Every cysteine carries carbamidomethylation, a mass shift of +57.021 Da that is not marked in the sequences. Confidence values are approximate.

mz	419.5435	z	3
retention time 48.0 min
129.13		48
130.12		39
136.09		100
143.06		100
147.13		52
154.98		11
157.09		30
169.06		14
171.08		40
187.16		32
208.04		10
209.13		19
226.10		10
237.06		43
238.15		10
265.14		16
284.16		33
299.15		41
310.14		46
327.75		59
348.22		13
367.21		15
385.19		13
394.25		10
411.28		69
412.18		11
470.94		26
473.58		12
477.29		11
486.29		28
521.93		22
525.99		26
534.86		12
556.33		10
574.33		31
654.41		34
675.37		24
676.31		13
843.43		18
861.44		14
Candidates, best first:
- AVQPGETYTYK (almost certain)
Elemental formula: C57H85N13O19; Calculated monoisotopic mass: 1255.6085 Da; Matched intensity: 55%; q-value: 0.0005; From protein: Coagulation factor V (F5, P12259); Protein's organism: Homo sapiens; Order not shown by the fragments: A1-V2, G5-E6
Annotation: 129.13 y1-H2O, 136.09 immonium Y, 143.06 a2, 147.13 y1, 171.08 b2, 299.15 b3, 310.14 y2, 411.28 y3, 412.18 y3 iso1, 470.94 y8-H2O++, 534.86 y9-H2O++, 574.33 y4, 675.37 y5, 676.31 y5 iso1, 843.43 y7-H2O, 861.44 y7

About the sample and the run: This one is from Homo sapiens. The sample: material: neuron-derived exosomes from blood plasma; clinical group: Parkinson disease; extract: L1CAM immunocapture, S-trap tryptic digest. Proteolysis was carried out with trypsin. Mass spectrometer Orbitrap Fusion, fragmentation HCD. Expect fragment mass errors of up to 0.5 m/z.